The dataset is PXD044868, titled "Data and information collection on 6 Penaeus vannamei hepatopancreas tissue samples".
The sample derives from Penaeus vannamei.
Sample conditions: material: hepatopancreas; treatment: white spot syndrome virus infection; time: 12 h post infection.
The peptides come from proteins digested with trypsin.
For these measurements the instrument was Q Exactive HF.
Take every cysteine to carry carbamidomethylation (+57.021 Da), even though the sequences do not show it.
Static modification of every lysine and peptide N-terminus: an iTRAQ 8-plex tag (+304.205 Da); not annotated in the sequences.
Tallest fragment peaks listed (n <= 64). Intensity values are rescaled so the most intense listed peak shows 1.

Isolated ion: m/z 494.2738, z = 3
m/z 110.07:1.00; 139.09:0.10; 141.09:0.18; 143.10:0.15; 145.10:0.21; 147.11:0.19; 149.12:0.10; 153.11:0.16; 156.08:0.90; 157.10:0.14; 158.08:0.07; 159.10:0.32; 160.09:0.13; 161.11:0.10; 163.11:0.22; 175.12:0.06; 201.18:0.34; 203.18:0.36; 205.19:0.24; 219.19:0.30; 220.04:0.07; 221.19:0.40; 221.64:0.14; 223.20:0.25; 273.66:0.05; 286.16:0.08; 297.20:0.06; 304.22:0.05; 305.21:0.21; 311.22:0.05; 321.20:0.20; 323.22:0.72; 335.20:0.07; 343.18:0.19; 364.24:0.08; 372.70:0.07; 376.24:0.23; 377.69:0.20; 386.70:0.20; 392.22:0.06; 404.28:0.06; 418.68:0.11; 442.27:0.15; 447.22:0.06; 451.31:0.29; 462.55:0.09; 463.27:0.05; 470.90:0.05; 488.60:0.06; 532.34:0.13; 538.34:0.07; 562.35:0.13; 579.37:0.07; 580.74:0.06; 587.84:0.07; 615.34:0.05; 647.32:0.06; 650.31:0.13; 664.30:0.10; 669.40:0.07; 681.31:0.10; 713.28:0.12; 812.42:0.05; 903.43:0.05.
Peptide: VAGHNCSK [moderate]
Measured neutral mass: 1479.800 Da
Interpreted peaks: 110.07 (imm(H)) | 305.21 (intact tag) | 335.20 (b4^2+) | 392.22 (b5^2+) | 404.28 (b1) | 451.31 (y1) | 488.60 (precursor-NH3^3+) | 532.34 (b3) | 538.34 (y2) | 669.40 (b4) | 812.42 (y4)